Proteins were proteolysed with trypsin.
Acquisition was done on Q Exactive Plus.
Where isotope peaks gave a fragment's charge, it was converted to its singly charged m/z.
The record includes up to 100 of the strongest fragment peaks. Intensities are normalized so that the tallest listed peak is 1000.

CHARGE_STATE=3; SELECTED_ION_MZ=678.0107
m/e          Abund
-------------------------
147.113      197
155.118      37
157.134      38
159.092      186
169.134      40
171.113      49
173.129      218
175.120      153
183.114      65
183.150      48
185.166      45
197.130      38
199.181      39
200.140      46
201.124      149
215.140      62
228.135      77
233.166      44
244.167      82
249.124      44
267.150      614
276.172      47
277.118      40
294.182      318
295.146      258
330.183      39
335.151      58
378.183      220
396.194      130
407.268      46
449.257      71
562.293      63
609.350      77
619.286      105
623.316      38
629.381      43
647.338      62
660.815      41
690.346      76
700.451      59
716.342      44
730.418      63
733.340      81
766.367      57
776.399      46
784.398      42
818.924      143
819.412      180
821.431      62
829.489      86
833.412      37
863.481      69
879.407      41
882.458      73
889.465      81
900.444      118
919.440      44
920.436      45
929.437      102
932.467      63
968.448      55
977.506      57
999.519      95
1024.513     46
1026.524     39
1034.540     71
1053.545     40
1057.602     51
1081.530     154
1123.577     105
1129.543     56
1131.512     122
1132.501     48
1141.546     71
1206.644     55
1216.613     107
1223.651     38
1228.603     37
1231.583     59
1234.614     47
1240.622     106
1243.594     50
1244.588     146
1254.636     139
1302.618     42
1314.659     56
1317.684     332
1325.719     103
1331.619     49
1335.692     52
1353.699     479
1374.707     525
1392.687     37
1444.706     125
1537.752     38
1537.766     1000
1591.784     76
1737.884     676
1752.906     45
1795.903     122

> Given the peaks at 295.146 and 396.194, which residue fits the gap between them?
Peak-to-peak difference 101.048; matches threonine (T), residue mass 101.048.

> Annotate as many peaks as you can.
- y1, 147.113
- immonium W, 159.092
- int TV-CO, 173.129
- int TV-H2O, 183.114
- int TV, 201.124
- int FT, 249.124
- a2, 267.150
- y2-H2O, 276.172
- y2, 294.182
- b2, 295.146
- b3-H2O, 378.183
- b3, 396.194
- y3, 407.268
- y5, 609.350
- y14++, 818.924
- y7, 821.431
- y9, 1034.540
- y11, 1317.684
- y12, 1374.707
- y13, 1537.766
- y15, 1737.884

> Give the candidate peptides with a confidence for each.
FFTVYGPWGRPDMALFK [very high]

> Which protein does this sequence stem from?
NAD-dependent epimerase (WP5S18C02_31930, A0A6S5JZP9), residues 214 to 230 (shared; other genes: 12).

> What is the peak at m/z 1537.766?
That's y13 at m/z 1537.766, in other words the last 13 residues (YGPWGRPDMALFK), charge 1+.